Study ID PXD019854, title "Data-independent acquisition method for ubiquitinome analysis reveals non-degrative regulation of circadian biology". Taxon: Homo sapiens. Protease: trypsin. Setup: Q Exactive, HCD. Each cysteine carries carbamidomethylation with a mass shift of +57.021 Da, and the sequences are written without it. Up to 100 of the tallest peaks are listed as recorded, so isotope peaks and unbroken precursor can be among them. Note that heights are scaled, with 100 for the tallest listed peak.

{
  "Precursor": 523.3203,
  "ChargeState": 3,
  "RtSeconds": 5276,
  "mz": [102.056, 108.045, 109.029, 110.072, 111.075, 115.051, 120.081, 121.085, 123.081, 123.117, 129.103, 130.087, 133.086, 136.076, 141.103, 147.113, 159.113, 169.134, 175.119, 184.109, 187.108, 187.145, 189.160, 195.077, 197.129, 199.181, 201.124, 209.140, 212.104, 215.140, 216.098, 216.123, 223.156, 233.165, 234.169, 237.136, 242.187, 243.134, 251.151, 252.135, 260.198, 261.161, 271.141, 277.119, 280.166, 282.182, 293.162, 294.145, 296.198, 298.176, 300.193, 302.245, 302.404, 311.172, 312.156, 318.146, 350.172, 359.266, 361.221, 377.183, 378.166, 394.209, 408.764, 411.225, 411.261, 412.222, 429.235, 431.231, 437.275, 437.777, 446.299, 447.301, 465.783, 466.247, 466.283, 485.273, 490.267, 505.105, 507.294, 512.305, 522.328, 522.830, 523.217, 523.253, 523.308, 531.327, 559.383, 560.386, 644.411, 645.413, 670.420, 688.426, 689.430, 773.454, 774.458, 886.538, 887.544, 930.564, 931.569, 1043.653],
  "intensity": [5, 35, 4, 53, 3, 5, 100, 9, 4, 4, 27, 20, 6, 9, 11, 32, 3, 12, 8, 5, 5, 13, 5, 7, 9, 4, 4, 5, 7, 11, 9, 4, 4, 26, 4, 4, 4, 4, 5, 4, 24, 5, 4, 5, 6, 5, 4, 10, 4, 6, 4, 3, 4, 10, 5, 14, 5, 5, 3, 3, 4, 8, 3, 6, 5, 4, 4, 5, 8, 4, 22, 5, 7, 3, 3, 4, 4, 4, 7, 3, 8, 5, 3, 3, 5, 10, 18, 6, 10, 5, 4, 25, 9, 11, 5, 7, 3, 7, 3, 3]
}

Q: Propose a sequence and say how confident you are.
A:
1. NPVTLLK[GG]ELSVIK (confidence 0.99)

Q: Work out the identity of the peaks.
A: Imm-E at 102.056, y1-H2O at 129.103, y1-NH3 at 130.087, y1 at 147.113, a2 at 184.109, b2-NH3 at 195.077, b2 at 212.104, y4-NH3^2 at 215.140, y2-H2O at 242.187, y2 at 260.198, int(PVT-H2O) at 280.166, int(LSV-H2O) at 282.182, b3-H2O at 293.162, b3-NH3 at 294.145, int(PVT) at 298.176, int(LSV) at 300.193, b3 at 311.172, y3 at 359.266, b4-H2O at 394.209, int(PVTL) at 411.261, b4 at 412.222, int(ELSV) at 429.235, y4 at 446.299, y4 13C at 447.301, y7^2 at 465.783, y7^2 13C at 466.283, int(LK[GG]E) at 485.273, b5-H2O at 507.294, y5 at 559.383, y5 13C at 560.386, y6-H2O at 670.420, y6 at 688.426, y6 13C at 689.430, y7 at 930.564, y7 13C at 931.569, y8 at 1043.653

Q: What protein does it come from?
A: Spindle and kinetochore-associated protein 2 (SKA2, Q8WVK7), residues 42 to 54.